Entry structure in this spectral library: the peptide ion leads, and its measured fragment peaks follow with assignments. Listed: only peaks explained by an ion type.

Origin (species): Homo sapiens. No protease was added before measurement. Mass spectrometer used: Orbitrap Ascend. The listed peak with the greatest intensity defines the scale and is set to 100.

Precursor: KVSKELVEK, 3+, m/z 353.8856
129.102 : 100.0 "y1-H2O"
130.086 : 44.2 "y1-NH3"
147.113 : 31.1 "y1"
201.124 : 4.3 "int. VE-CO"
211.144 : 6.1 "b2-NH3"
215.139 : 10.1 "int. EL-CO"
229.118 : 4.7 "int. VE"
243.134 : 4.5 "int. EL"
258.145 : 43.5 "y2-H2O"
276.156 : 26.1 "y2"
278.161 : 9.3 "b5-NH3++"
298.176 : 6.9 "b3-NH3"
315.203 : 9.3 "b3"
334.703 : 4.4 "b6-NH3++"
342.204 : 6.4 "int. ELV"
364.715 : 4.1 "y6-NH3++"
373.228 : 5.7 "y6++"
375.224 : 31.1 "y3"
407.738 : 5.2 "y7-H2O++"
443.299 : 8.9 "b4"
444.247 : 11.9 "int. VSKE"
458.262 : 4.5 "int. SKEL"
488.308 : 24.3 "y4"
554.330 : 6.5 "b5-H2O"
555.315 : 4.7 "b5-NH3"
599.341 : 13.3 "y5-H2O"
617.350 : 26.2 "y5"
668.391 : 5.6 "b6-NH3"
745.448 : 13.9 "y6"
832.477 : 83.9 "y7"
913.528 : 29.8 "b8"
931.544 : 44.2 "y8"
Probability correct: 0.99

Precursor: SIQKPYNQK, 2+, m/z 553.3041
129.102 : 7.3 "y1-H2O"
130.087 : 2.7 "y1-NH3"
147.113 : 2.8 "y1"
173.129 : 22.7 "a2"
201.124 : 3.8 "b2"
257.162 : 2.3 "y2-H2O"
258.146 : 1.1 "y2-NH3"
275.173 : 1.7 "y2"
329.182 : 4.6 "b3"
372.190 : 1.7 "y3-NH3"
389.216 : 3.1 "y3"
444.734 : 3.7 "y7-NH3++"
453.246 : 2.5 "y7++"
632.307 : 2.0 "y5-NH3"
649.331 : 34.6 "y5"
777.427 : 14.5 "y6"
831.440 : 1.7 "b7"
888.459 : 8.2 "y7-NH3"
905.483 : 12.0 "y7"
1105.605 : 100.0 "precursor"
Probability correct: 0.99

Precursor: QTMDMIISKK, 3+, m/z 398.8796
129.102 : 68.5 "y1-H2O"
130.087 : 14.1 "y1-NH3"
147.113 : 10.9 "y1"
201.124 : 5.9 "int. IS"
212.104 : 10.7 "b2-H2O"
216.134 : 51.0 "int. SK"
219.080 : 18.1 "int. MD-CO"
238.166 : 6.3 "y4++"
247.075 : 21.8 "int. MD"
275.208 : 16.9 "y2"
348.124 : 7.4 "int. TMD"
362.240 : 64.4 "y3"
458.171 : 49.8 "b4-H2O"
459.156 : 26.0 "b4-NH3"
475.324 : 100.0 "y4"
476.178 : 13.3 "b4"
483.262 : 13.8 "y8++"
588.409 : 28.7 "y5"
589.213 : 40.2 "b5-H2O"
702.298 : 7.2 "b6-H2O"
719.454 : 18.0 "y6"
834.476 : 22.4 "y7"
Probability correct: 0.99